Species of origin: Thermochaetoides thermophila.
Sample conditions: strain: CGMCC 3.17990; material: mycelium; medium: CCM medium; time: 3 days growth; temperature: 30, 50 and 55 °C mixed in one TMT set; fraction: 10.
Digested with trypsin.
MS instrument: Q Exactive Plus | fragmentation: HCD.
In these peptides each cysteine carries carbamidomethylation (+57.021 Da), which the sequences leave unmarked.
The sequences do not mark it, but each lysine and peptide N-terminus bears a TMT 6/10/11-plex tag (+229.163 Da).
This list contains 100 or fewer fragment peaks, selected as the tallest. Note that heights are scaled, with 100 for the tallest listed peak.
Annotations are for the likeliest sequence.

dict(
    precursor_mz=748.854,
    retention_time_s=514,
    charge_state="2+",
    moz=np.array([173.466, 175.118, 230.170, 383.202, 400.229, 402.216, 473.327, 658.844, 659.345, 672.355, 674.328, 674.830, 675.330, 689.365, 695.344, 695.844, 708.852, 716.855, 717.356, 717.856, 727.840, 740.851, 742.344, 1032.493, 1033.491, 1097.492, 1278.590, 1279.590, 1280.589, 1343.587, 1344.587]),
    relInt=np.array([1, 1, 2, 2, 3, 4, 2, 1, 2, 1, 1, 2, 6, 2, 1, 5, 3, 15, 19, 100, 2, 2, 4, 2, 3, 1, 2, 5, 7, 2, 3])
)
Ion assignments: 175.118 [y(1) +R] | 400.229 [y(4) +PAG] | 402.216 [b(2) +GD] | 689.365 [b(5) +TSV] | 383.202 [y(4)-NH3] | 716.855 [prec-CH4SO++] | 230.170 [cleaved tag] | 717.356 [prec-CH4SO++ iso1]
Suggested sequence: GDTSVCM[Oxidation]TPAGR
Posterior probability: 0.90
PTMs: oxidation on M7; Formula: C56[13C]4H102N17[15N]O22S2; Monoisotopic mass: 1495.6962 Da; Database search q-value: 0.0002; Protein match: Uncharacterized protein (CTHT_0013180, G0S1D2); Measured neutral mass: 1495.693 Da; Order not fixed by the main ion series: G1-D2, T3-V5, C6-T8, P9-G11